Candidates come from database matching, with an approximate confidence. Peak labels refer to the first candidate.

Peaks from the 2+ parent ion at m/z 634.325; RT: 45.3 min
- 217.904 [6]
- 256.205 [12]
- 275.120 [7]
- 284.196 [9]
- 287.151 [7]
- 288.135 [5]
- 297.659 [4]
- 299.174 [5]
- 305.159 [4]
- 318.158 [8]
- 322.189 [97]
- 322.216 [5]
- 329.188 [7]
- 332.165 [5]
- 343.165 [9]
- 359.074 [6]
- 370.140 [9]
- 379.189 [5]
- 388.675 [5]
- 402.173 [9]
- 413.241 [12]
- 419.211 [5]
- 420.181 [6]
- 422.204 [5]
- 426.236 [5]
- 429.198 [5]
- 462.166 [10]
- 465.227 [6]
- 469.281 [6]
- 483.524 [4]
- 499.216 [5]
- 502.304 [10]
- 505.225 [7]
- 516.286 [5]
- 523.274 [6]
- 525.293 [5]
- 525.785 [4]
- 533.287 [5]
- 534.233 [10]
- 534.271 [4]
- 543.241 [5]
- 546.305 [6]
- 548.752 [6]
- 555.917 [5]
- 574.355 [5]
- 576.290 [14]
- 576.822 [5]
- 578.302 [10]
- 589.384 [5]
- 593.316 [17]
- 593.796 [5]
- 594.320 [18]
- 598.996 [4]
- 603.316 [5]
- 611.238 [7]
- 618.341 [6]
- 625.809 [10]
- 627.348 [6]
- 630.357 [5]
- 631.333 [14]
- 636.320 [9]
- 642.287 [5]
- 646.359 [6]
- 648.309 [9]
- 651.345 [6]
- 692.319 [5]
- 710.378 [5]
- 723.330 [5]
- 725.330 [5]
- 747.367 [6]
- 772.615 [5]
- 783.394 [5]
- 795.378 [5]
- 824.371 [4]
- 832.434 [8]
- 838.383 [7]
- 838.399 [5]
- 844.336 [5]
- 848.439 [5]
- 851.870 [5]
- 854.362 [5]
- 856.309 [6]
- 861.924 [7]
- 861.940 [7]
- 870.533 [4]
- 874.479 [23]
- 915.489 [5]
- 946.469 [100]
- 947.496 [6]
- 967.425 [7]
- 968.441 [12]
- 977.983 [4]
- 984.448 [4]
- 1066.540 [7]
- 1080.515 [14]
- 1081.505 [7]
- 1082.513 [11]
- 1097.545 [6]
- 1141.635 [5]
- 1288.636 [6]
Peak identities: a2 = 256.205 | b2 = 284.196 | y2-17 = 305.159 | y2 = 322.189 | b3 = 413.241 | y3-18 = 419.211 | y3-17 = 420.181 | b7-17^2 = 465.227 | FDRD internal = 534.233 | y4-17 = 576.290 | y4 = 593.316 | precursor-17^2 = 625.809 | y6-17 = 838.383 | b7 = 946.469 | y7-17 = 967.425 | y7 = 984.448 | y8-17 = 1080.515 | y8 = 1097.545
Assignment: (+57.02)-ILEFDRDFR, strong, 85%; alternatively other, very weak, 15%
Mods: carbamidomethylation on the N-terminus; Formula: C57H86N16O17; Share of listed intensity explained: 39%; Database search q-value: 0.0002; Source protein: Unconventional myosin-Id (MYO1D, O94832); Protein positions: 496-504; Taxon: Homo sapiens

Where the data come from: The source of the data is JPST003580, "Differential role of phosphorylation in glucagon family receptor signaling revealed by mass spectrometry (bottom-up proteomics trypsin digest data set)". The origin of the sample is Homo sapiens. Protease: trypsin.